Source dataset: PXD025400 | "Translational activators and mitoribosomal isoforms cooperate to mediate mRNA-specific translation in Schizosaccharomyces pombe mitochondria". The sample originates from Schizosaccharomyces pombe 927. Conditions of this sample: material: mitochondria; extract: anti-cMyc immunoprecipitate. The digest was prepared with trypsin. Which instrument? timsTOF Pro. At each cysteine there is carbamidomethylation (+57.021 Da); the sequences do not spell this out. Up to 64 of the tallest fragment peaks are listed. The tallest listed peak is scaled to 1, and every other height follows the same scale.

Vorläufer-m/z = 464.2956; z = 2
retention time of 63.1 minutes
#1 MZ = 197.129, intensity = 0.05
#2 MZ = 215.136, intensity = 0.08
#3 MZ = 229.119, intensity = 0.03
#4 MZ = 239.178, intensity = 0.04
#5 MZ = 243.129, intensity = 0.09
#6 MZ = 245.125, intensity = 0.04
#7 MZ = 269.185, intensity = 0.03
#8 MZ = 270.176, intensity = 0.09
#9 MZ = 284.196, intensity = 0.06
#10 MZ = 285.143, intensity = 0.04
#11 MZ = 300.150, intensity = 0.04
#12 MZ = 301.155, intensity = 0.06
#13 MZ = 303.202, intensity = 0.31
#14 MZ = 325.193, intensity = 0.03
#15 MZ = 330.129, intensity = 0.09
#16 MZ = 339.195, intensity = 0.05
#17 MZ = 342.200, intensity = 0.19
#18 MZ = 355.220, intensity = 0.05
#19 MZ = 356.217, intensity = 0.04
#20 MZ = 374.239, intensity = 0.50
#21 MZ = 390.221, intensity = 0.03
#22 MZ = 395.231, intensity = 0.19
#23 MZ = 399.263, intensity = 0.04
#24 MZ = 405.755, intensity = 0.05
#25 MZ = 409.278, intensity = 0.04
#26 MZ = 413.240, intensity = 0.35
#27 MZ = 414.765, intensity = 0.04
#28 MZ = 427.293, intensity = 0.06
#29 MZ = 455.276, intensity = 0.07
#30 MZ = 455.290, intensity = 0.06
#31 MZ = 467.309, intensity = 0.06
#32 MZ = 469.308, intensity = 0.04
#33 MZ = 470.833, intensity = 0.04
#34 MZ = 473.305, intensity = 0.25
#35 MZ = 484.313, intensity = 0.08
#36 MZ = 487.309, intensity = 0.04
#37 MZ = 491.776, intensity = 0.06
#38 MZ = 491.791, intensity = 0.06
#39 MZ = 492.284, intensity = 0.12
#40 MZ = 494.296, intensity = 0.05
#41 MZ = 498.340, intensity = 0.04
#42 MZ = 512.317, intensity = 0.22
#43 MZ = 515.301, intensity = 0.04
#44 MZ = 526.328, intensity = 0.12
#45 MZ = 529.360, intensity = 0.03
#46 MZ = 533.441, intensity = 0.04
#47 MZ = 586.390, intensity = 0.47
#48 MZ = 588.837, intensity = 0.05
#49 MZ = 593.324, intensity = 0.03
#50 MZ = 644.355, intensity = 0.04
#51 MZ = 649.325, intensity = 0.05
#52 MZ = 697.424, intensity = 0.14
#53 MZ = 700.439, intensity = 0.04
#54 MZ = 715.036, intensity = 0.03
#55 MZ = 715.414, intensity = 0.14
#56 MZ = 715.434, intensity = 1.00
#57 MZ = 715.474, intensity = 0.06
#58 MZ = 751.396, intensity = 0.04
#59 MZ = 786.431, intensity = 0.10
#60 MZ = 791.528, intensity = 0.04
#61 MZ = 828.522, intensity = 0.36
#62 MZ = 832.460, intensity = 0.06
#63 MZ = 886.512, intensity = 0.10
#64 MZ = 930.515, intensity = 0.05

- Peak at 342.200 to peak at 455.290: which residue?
  gap=113.090; residue=leucine or isoleucine (L/I); residue mass=113.084

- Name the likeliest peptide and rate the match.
  VLELVAVGK (confidence 99%)

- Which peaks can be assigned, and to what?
  internal LVA at 284.196; y3 at 303.202; b3 at 342.200; internal LEL at 356.217; y4 at 374.239; y8-H2O^2 at 405.755; internal ELVA at 413.240; y8^2 at 414.765; a4 at 427.293; b4 at 455.290; y5 at 473.305; y6 at 586.390; y7-H2O at 697.424; y7 at 715.434; y8 at 828.522

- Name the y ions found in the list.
  y3, y4, y5, y6, y7 and y8.

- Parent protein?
  Lon protease homolog, mitochondrial (pim1, Q09769), residues 556 to 564.